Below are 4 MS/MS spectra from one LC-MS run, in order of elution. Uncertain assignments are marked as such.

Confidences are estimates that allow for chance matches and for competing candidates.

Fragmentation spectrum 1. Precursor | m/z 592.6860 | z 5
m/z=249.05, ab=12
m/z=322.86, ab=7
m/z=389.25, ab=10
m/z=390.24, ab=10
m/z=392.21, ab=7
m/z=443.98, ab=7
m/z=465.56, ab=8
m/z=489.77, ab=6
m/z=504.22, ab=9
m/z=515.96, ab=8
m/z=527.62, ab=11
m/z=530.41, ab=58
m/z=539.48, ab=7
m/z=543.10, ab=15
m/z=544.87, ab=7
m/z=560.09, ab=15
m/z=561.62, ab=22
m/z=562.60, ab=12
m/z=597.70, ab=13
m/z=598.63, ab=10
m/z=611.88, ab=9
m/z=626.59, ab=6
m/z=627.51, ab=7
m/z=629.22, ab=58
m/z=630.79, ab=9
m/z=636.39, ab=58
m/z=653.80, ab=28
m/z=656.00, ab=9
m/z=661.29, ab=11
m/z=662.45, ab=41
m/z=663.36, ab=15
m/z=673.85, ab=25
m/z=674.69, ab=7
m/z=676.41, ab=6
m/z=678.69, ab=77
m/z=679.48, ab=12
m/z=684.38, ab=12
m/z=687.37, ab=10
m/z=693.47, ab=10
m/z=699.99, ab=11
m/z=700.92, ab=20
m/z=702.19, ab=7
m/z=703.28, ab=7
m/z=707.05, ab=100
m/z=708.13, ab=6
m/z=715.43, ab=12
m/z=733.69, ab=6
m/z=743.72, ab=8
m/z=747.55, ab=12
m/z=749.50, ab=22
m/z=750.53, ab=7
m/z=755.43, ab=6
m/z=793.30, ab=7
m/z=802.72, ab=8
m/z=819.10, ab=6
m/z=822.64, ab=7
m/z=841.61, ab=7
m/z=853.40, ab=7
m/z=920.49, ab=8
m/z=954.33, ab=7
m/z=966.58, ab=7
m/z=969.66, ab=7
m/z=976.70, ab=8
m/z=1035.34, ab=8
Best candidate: TM[Oxidation]VVHEKPDDLGRGGNEESTKTGNAGSR via the M+1 peak
Chance of being right: 45%
Also possible: TM[Oxidation]VVHEKPDDLGRGGN[Deamidated]EESTKTGNAGSR (confidence 30%)
The 1 Da shift has two readings: isotope or deamidation.
Labelled peaks (first sequence):
m/z=249.05, ab=12, ion=b2
m/z=322.86, ab=7, ion=?
m/z=389.25, ab=10, ion=?
m/z=390.24, ab=10, ion=?
m/z=392.21, ab=7, ion=?
m/z=443.98, ab=7, ion=?
m/z=465.56, ab=8, ion=?
m/z=489.77, ab=6, ion=?
m/z=504.22, ab=9, ion=y5
m/z=515.96, ab=8, ion=?
m/z=527.62, ab=11, ion=b9^2
m/z=530.41, ab=58, ion=?
m/z=539.48, ab=7, ion=?
m/z=543.10, ab=15, ion=?
m/z=544.87, ab=7, ion=?
m/z=560.09, ab=15, ion=?
m/z=561.62, ab=22, ion=y6
m/z=562.60, ab=12, ion=?
m/z=597.70, ab=13, ion=?
m/z=598.63, ab=10, ion=?
m/z=611.88, ab=9, ion=?
m/z=626.59, ab=6, ion=?
m/z=627.51, ab=7, ion=?
m/z=629.22, ab=58, ion=?
m/z=630.79, ab=9, ion=?
m/z=636.39, ab=58, ion=y19^3
m/z=653.80, ab=28, ion=?
m/z=656.00, ab=9, ion=?
m/z=661.29, ab=11, ion=?
m/z=662.45, ab=41, ion=y7
m/z=663.36, ab=15, ion=y7 13C
m/z=673.85, ab=25, ion=?
m/z=674.69, ab=7, ion=?
m/z=676.41, ab=6, ion=?
m/z=678.69, ab=77, ion=?
m/z=679.48, ab=12, ion=?
m/z=684.38, ab=12, ion=?
m/z=687.37, ab=10, ion=?
m/z=693.47, ab=10, ion=?
m/z=699.99, ab=11, ion=?
m/z=700.92, ab=20, ion=?
m/z=702.19, ab=7, ion=?
m/z=703.28, ab=7, ion=?
m/z=707.05, ab=100, ion=y21^3
m/z=708.13, ab=6, ion=?
m/z=715.43, ab=12, ion=?
m/z=733.69, ab=6, ion=?
m/z=743.72, ab=8, ion=?
m/z=747.55, ab=12, ion=?
m/z=749.50, ab=22, ion=?
m/z=750.53, ab=7, ion=?
m/z=755.43, ab=6, ion=?
m/z=793.30, ab=7, ion=?
m/z=802.72, ab=8, ion=?
m/z=819.10, ab=6, ion=?
m/z=822.64, ab=7, ion=?
m/z=841.61, ab=7, ion=b7
m/z=853.40, ab=7, ion=?
m/z=920.49, ab=8, ion=b8-H2O
m/z=954.33, ab=7, ion=?
m/z=966.58, ab=7, ion=?
m/z=969.66, ab=7, ion=?
m/z=976.70, ab=8, ion=?
m/z=1035.34, ab=8, ion=?

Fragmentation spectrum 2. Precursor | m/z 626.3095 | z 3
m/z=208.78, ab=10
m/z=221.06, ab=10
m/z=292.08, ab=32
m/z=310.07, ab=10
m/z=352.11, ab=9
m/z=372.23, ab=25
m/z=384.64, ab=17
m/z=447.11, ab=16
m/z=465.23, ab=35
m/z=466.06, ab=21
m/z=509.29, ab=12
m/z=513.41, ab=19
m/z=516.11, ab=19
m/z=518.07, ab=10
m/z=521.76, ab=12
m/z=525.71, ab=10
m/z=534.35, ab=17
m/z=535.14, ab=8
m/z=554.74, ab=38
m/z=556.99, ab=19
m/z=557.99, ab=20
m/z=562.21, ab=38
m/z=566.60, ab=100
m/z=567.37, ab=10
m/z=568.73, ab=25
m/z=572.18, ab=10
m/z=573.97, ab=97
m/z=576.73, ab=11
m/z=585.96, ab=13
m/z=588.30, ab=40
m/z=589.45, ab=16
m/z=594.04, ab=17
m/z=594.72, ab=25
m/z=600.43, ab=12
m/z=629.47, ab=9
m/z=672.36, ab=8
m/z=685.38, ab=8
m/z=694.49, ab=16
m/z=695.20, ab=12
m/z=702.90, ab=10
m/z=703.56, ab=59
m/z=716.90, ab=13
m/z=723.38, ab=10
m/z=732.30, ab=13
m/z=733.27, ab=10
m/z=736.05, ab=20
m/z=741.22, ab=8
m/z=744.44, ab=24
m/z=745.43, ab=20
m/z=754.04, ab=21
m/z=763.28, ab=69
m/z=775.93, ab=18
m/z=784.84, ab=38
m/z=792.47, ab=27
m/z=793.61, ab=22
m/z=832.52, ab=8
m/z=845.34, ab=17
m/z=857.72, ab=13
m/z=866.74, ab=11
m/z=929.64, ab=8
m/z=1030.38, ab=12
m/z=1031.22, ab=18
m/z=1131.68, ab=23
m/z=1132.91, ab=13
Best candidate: DGHHAARTTHYGSLPQK via the M+1 peak
Chance of being right: 99%
Also possible: nothing close
Mods: none | Formula: C80H122N28O25 | Protein's organism: Bos taurus
Labelled peaks:
m/z=208.78, ab=10, ion=?
m/z=221.06, ab=10, ion=?
m/z=292.08, ab=32, ion=b3-H2O
m/z=310.07, ab=10, ion=b3
m/z=352.11, ab=9, ion=?
m/z=372.23, ab=25, ion=y3
m/z=384.64, ab=17, ion=?
m/z=447.11, ab=16, ion=b4
m/z=465.23, ab=35, ion=y8^2
m/z=466.06, ab=21, ion=?
m/z=509.29, ab=12, ion=?
m/z=513.41, ab=19, ion=?
m/z=516.11, ab=19, ion=y9^2
m/z=518.07, ab=10, ion=b5
m/z=521.76, ab=12, ion=?
m/z=525.71, ab=10, ion=?
m/z=534.35, ab=17, ion=?
m/z=535.14, ab=8, ion=?
m/z=554.74, ab=38, ion=?
m/z=556.99, ab=19, ion=?
m/z=557.99, ab=20, ion=?
m/z=562.21, ab=38, ion=?
m/z=566.60, ab=100, ion=y10^2
m/z=567.37, ab=10, ion=?
m/z=568.73, ab=25, ion=?
m/z=572.18, ab=10, ion=?
m/z=573.97, ab=97, ion=?
m/z=576.73, ab=11, ion=?
m/z=585.96, ab=13, ion=?
m/z=588.30, ab=40, ion=?
m/z=589.45, ab=16, ion=?
m/z=594.04, ab=17, ion=?
m/z=594.72, ab=25, ion=?
m/z=600.43, ab=12, ion=?
m/z=629.47, ab=9, ion=y6
m/z=672.36, ab=8, ion=?
m/z=685.38, ab=8, ion=?
m/z=694.49, ab=16, ion=?
m/z=695.20, ab=12, ion=?
m/z=702.90, ab=10, ion=?
m/z=703.56, ab=59, ion=?
m/z=716.90, ab=13, ion=?
m/z=723.38, ab=10, ion=?
m/z=732.30, ab=13, ion=?
m/z=733.27, ab=10, ion=?
m/z=736.05, ab=20, ion=?
m/z=741.22, ab=8, ion=?
m/z=744.44, ab=24, ion=?
m/z=745.43, ab=20, ion=?
m/z=754.04, ab=21, ion=?
m/z=763.28, ab=69, ion=?
m/z=775.93, ab=18, ion=?
m/z=784.84, ab=38, ion=?
m/z=792.47, ab=27, ion=y7
m/z=793.61, ab=22, ion=?
m/z=832.52, ab=8, ion=?
m/z=845.34, ab=17, ion=?
m/z=857.72, ab=13, ion=?
m/z=866.74, ab=11, ion=?
m/z=929.64, ab=8, ion=y8
m/z=1030.38, ab=12, ion=y9
m/z=1031.22, ab=18, ion=?
m/z=1131.68, ab=23, ion=y10
m/z=1132.91, ab=13, ion=?

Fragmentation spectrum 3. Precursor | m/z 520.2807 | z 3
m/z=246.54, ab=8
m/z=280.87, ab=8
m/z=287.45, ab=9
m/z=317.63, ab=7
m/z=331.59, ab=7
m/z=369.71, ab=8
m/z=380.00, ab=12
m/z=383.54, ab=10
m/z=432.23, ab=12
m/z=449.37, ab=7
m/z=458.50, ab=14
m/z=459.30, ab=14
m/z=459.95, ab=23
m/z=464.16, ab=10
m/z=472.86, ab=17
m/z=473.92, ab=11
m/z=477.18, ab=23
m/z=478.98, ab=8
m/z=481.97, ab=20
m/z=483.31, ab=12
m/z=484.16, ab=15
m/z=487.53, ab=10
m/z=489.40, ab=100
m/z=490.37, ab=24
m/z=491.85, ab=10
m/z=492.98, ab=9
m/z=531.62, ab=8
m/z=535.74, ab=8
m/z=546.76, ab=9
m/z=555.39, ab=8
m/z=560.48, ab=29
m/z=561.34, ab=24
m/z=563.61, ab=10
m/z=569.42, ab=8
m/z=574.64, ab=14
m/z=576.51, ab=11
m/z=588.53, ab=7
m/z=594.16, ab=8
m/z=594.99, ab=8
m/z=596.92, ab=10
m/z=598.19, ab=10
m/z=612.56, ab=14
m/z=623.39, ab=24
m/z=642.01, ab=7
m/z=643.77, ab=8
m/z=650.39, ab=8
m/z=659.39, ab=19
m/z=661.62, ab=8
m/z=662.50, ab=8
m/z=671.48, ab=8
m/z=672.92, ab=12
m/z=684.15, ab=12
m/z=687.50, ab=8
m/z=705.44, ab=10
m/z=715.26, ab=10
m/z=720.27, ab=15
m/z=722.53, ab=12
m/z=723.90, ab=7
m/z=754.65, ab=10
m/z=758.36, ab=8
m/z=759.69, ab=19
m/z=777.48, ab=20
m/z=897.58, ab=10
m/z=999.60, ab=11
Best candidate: IKLQIWDTAGQ[Deamidated]ER
Chance of being right: 45%
Also possible: IKLQ[Deamidated]IWDTAGQER (confidence 15%)
Positional isomers that this scan does not fully resolve.
Labelled peaks (first sequence):
m/z=246.54, ab=8, ion=?
m/z=280.87, ab=8, ion=?
m/z=287.45, ab=9, ion=?
m/z=317.63, ab=7, ion=?
m/z=331.59, ab=7, ion=y6^2
m/z=369.71, ab=8, ion=?
m/z=380.00, ab=12, ion=?
m/z=383.54, ab=10, ion=?
m/z=432.23, ab=12, ion=?
m/z=449.37, ab=7, ion=b7^2
m/z=458.50, ab=14, ion=?
m/z=459.30, ab=14, ion=?
m/z=459.95, ab=23, ion=?
m/z=464.16, ab=10, ion=?
m/z=472.86, ab=17, ion=?
m/z=473.92, ab=11, ion=?
m/z=477.18, ab=23, ion=?
m/z=478.98, ab=8, ion=?
m/z=481.97, ab=20, ion=?
m/z=483.31, ab=12, ion=b4
m/z=484.16, ab=15, ion=?
m/z=487.53, ab=10, ion=?
m/z=489.40, ab=100, ion=?
m/z=490.37, ab=24, ion=?
m/z=491.85, ab=10, ion=?
m/z=492.98, ab=9, ion=?
m/z=531.62, ab=8, ion=?
m/z=535.74, ab=8, ion=b9^2
m/z=546.76, ab=9, ion=?
m/z=555.39, ab=8, ion=?
m/z=560.48, ab=29, ion=?
m/z=561.34, ab=24, ion=?
m/z=563.61, ab=10, ion=?
m/z=569.42, ab=8, ion=?
m/z=574.64, ab=14, ion=?
m/z=576.51, ab=11, ion=?
m/z=588.53, ab=7, ion=?
m/z=594.16, ab=8, ion=?
m/z=594.99, ab=8, ion=?
m/z=596.92, ab=10, ion=?
m/z=598.19, ab=10, ion=?
m/z=612.56, ab=14, ion=?
m/z=623.39, ab=24, ion=?
m/z=642.01, ab=7, ion=?
m/z=643.77, ab=8, ion=?
m/z=650.39, ab=8, ion=?
m/z=659.39, ab=19, ion=y11^2
m/z=661.62, ab=8, ion=?
m/z=662.50, ab=8, ion=y6
m/z=671.48, ab=8, ion=?
m/z=672.92, ab=12, ion=?
m/z=684.15, ab=12, ion=?
m/z=687.50, ab=8, ion=?
m/z=705.44, ab=10, ion=?
m/z=715.26, ab=10, ion=?
m/z=720.27, ab=15, ion=?
m/z=722.53, ab=12, ion=?
m/z=723.90, ab=7, ion=?
m/z=754.65, ab=10, ion=?
m/z=758.36, ab=8, ion=?
m/z=759.69, ab=19, ion=?
m/z=777.48, ab=20, ion=y7
m/z=897.58, ab=10, ion=b7
m/z=999.60, ab=11, ion=?

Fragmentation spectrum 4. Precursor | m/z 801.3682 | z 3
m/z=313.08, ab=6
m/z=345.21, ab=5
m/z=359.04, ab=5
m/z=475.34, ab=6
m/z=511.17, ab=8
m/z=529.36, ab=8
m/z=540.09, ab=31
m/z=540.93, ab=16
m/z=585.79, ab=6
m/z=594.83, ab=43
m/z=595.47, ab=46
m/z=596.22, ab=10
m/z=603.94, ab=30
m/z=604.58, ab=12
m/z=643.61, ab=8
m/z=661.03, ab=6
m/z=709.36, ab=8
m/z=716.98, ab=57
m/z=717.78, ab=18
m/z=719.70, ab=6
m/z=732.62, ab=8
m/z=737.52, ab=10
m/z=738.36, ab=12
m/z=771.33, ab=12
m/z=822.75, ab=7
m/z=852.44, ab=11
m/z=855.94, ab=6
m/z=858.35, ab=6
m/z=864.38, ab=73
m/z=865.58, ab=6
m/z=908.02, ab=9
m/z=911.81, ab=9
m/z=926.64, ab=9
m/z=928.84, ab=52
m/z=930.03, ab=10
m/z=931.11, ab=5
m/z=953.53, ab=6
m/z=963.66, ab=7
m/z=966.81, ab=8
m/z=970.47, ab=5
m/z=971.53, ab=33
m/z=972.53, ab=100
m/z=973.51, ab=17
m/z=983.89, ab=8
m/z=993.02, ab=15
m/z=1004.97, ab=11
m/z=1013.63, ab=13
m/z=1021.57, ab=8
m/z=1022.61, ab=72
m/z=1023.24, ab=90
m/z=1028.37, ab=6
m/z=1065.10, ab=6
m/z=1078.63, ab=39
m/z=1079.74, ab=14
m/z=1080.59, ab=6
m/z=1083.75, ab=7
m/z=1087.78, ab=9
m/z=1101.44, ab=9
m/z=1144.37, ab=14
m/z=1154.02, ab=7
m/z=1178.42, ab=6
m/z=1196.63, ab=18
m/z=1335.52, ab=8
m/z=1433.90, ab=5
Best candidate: N[Deamidated]GGETSEMYLIQPEDSSKPYR
Chance of being right: 90%
Also possible: nothing close
Mods: deamidation on N1 | Formula: C102H156N26O39S | Precursor mass error: +3.5 ppm | Protein's organism: Bos taurus
Labelled peaks:
m/z=313.08, ab=6, ion=?
m/z=345.21, ab=5, ion=?
m/z=359.04, ab=5, ion=b4
m/z=475.34, ab=6, ion=?
m/z=511.17, ab=8, ion=?
m/z=529.36, ab=8, ion=b6-H2O
m/z=540.09, ab=31, ion=y9^2
m/z=540.93, ab=16, ion=?
m/z=585.79, ab=6, ion=?
m/z=594.83, ab=43, ion=y10-H2O^2
m/z=595.47, ab=46, ion=?
m/z=596.22, ab=10, ion=?
m/z=603.94, ab=30, ion=y10^2
m/z=604.58, ab=12, ion=?
m/z=643.61, ab=8, ion=?
m/z=661.03, ab=6, ion=?
m/z=709.36, ab=8, ion=?
m/z=716.98, ab=57, ion=y12^2
m/z=717.78, ab=18, ion=?
m/z=719.70, ab=6, ion=?
m/z=732.62, ab=8, ion=?
m/z=737.52, ab=10, ion=y6
m/z=738.36, ab=12, ion=?
m/z=771.33, ab=12, ion=?
m/z=822.75, ab=7, ion=?
m/z=852.44, ab=11, ion=y7
m/z=855.94, ab=6, ion=?
m/z=858.35, ab=6, ion=?
m/z=864.38, ab=73, ion=y14^2
m/z=865.58, ab=6, ion=?
m/z=908.02, ab=9, ion=?
m/z=911.81, ab=9, ion=?
m/z=926.64, ab=9, ion=?
m/z=928.84, ab=52, ion=y15^2
m/z=930.03, ab=10, ion=?
m/z=931.11, ab=5, ion=?
m/z=953.53, ab=6, ion=b9-NH3
m/z=963.66, ab=7, ion=?
m/z=966.81, ab=8, ion=?
m/z=970.47, ab=5, ion=b9
m/z=971.53, ab=33, ion=?
m/z=972.53, ab=100, ion=?
m/z=973.51, ab=17, ion=?
m/z=983.89, ab=8, ion=?
m/z=993.02, ab=15, ion=?
m/z=1004.97, ab=11, ion=?
m/z=1013.63, ab=13, ion=y17-H2O^2
m/z=1021.57, ab=8, ion=?
m/z=1022.61, ab=72, ion=y17^2
m/z=1023.24, ab=90, ion=?
m/z=1028.37, ab=6, ion=?
m/z=1065.10, ab=6, ion=?
m/z=1078.63, ab=39, ion=y9
m/z=1079.74, ab=14, ion=y9 13C
m/z=1080.59, ab=6, ion=?
m/z=1083.75, ab=7, ion=b10
m/z=1087.78, ab=9, ion=?
m/z=1101.44, ab=9, ion=?
m/z=1144.37, ab=14, ion=y20^2
m/z=1154.02, ab=7, ion=?
m/z=1178.42, ab=6, ion=?
m/z=1196.63, ab=18, ion=b11
m/z=1335.52, ab=8, ion=?
m/z=1433.90, ab=5, ion=?

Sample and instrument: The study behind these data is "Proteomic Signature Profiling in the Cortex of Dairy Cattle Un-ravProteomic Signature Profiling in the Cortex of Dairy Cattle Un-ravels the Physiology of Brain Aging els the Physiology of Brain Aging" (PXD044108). The sample comes from Bos taurus. Experimental condition: material: brain cortex; health: healthy; treatment: aged (16-24 years). Digested with trypsin. The fragmentation method was CID, and the measurements were made on LTQ Orbitrap. The fragment scans are low resolution (about ±0.5 m/z).